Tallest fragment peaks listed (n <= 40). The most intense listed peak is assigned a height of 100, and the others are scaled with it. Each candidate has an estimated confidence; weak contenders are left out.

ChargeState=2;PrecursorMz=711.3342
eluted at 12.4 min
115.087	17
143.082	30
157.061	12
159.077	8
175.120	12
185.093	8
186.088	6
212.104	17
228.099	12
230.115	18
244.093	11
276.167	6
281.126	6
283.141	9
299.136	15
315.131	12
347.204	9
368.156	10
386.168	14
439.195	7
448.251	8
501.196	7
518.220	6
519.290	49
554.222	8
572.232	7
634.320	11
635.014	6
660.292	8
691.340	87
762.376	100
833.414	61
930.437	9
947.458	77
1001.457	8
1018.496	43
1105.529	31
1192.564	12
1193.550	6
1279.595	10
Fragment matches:
115.087 → a2
143.082 → b2
159.077 → int AS
175.120 → y1
186.088 → int AN
212.104 → b3-H2O
230.115 → b3
244.093 → int AGD
276.167 → y2
299.136 → b4-H2O
315.131 → int AAGD
347.204 → y3
386.168 → b5-H2O
448.251 → y4
519.290 → y5
572.232 → b7-NH3
634.320 → y6
660.292 → b8
691.340 → y7
762.376 → y8
833.414 → y9
930.437 → y10-NH3
947.458 → y10
1018.496 → y11
1105.529 → y12
1192.564 → y13
1279.595 → y14
Top hit: AASSSANAAGDATATR
Reliability: near certain
Other contenders: n/a
Chemical formula: C54H92N20O25
Calculated monoisotopic mass: 1420.6542 Da
Share of listed intensity explained: 87%
Species: Gibberella zeae
Measured neutral mass: 1420.654 Da
Stretches of unproven order: none

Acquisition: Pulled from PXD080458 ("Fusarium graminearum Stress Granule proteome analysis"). The sample was prepared from Fusarium graminearum. Recorded for this sample: extract: stress granule-enriched fraction. Digestion of the proteins employed trypsin. Acquisition instrument: Q Exactive.